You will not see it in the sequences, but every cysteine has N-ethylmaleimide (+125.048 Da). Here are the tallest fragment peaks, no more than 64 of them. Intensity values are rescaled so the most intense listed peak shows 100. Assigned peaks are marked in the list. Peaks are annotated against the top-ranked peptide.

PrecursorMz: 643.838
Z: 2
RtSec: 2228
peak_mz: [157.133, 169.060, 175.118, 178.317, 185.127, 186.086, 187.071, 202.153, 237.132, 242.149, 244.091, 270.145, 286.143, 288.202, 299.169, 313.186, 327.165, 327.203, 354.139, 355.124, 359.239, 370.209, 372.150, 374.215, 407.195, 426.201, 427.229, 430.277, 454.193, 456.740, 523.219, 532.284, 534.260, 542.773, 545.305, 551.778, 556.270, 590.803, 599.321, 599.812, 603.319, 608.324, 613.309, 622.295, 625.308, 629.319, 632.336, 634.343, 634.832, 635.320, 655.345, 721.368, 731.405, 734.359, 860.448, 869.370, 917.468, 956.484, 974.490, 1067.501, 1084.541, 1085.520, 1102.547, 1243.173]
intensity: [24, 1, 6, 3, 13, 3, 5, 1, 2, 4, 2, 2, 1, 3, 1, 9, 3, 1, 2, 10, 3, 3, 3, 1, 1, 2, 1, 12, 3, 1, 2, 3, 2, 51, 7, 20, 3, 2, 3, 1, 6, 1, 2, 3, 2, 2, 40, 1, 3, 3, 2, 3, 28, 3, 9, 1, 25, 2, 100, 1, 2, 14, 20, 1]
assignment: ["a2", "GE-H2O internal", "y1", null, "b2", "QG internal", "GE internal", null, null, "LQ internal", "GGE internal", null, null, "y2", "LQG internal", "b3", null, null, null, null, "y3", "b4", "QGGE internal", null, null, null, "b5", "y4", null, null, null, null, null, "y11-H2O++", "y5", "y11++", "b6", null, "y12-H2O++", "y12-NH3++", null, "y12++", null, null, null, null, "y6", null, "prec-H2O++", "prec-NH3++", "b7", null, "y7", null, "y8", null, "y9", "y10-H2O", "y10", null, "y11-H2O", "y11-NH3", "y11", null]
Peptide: ALQGGEVSDAAIR (0.99)
Molecular formula: C53H91N17O20; Theoretical neutral mass: 1285.6626 Da; Intensity explained: 86%; Cleavages seen: 12 of 12

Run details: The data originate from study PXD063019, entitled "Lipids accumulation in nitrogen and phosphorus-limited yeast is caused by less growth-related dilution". The study's record names Yarrowia lipolytica and Rhodotorula toruloides. Sample conditions: strain: IFO0880; material: cells; method: label-free data-dependent acquisition, Orbitrap Fusion Lumos. The digesting enzyme was trypsin. The method of fragmentation was HCD.